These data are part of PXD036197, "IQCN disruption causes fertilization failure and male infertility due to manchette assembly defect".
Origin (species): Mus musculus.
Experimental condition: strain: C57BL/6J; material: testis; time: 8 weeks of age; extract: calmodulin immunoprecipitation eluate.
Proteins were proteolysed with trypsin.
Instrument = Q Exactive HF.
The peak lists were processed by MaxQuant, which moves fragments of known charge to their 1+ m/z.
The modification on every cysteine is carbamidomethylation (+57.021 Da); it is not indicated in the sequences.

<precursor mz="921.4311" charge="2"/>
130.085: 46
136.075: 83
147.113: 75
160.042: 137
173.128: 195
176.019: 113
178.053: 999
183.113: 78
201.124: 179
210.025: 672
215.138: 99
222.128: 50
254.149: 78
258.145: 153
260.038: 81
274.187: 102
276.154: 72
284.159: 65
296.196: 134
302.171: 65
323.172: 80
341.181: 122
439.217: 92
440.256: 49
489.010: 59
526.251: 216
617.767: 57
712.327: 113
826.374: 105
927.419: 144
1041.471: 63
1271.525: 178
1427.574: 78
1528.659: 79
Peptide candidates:
1. ISLTGVDDNTNWSYEK, confident
Elemental formula: C80H120N20O30
Calculated mass: 1840.8479 Da
Mass error: -0.1 ppm
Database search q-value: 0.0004
Taxon: Mus musculus
Precursor neutral mass: 1840.848 Da
Peak identities:
mz,ion
130.085,y1-NH3
136.075,immonium Y
147.113,y1
173.128,a2
183.113,b2-H2O
201.124,b2
215.138,internal-LT
258.145,y2-H2O
276.154,y2
284.159,internal-SLT-H2O
296.196,b3-H2O
302.171,internal-SLT
439.217,y3
526.251,y4
712.327,y5
826.374,y6
927.419,y7
1041.471,y8
1271.525,y10
1528.659,y13